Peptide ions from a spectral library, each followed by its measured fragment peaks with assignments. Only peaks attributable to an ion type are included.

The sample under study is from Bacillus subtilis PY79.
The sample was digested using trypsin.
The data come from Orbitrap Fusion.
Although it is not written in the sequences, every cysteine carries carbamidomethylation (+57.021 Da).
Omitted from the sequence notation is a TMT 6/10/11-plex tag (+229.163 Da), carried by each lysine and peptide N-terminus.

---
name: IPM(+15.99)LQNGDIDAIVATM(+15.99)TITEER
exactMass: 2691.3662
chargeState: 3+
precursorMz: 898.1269
mz: [175.120,230.171,304.163,315.261,343.256,534.255,587.345,647.337,700.429,748.386,764.491,828.488,831.423,932.472,1003.509,1067.508,1102.577,1166.574,1215.662]
ab: [44,100,24,25,72,23,72,21,46,29,23,80,18,55,87,24,84,17,21]
ann: ["y1","cleaved tag","y2","a1","b1","y4","b3","y5","b4","y6","b5-CH4SO","b5","y7-CH4SO","y8-CH4SO","y9-CH4SO","y9","y10-CH4SO","y10","y11-CH4SO"]
Assignment confidence: high